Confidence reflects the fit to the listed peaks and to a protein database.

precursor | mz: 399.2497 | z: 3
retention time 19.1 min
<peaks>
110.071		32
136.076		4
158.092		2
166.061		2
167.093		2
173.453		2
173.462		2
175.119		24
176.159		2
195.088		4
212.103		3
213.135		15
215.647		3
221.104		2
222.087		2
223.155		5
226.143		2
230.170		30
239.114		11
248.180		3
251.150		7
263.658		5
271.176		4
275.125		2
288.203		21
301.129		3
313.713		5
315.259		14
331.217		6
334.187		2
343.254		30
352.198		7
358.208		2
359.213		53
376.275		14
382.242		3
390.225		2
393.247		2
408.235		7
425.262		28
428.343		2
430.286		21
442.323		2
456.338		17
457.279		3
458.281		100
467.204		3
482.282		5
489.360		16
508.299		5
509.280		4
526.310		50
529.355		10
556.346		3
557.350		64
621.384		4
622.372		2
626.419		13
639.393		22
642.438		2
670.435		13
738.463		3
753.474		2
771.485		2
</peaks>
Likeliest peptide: (tmt)-EVVLTHLR
Confidence: almost certain
Modifications: a TMT 6/10/11-plex tag on the N-terminus; Elemental formula: C51[13C]4H95N14[15N]O14; Mass error: -1.2 ppm; Bonds covered: 7 of 7; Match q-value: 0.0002; From protein: Dynein axonemal heavy chain 1 (DNAH1, Q9P2D7); Residues: 781-788; Organism: Homo sapiens; Measured neutral mass: 1194.727 Da; Residues the ladder does not order: none
Ions assigned:
m/z 110.071: imm. H
m/z 158.092: y1-NH3
m/z 175.119: y1
m/z 213.135: y3²⁺
m/z 221.104: internal TH-H2O
m/z 223.155: internal HL-CO
m/z 230.170: cleaved tag
m/z 239.114: internal TH
m/z 251.150: internal HL
m/z 263.658: y4²⁺
m/z 271.176: y2-NH3
m/z 288.203: y2
m/z 331.217: a1
m/z 334.187: internal LTH-H2O
m/z 352.198: internal LTH
m/z 359.213: b1
m/z 393.247: precursor-H2O³⁺
m/z 408.235: y3-NH3
m/z 425.262: y3
m/z 430.286: a2
m/z 458.281: b2
m/z 508.299: y4-H2O
m/z 509.280: y4-NH3
m/z 526.310: y4
m/z 529.355: a3
m/z 557.350: b3
m/z 621.384: y5-H2O
m/z 622.372: y5-NH3
m/z 639.393: y5
m/z 642.438: a4
m/z 670.435: b4
m/z 738.463: y6
m/z 753.474: b5-H2O
m/z 771.485: b5

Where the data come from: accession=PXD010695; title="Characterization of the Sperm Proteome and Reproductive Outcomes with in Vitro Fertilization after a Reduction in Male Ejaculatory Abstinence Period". Derived from Homo sapiens. Sample conditions: material: sperm from semen; clinical group: normal. The sample was digested using trypsin. Instrument: Orbitrap Fusion, HCD.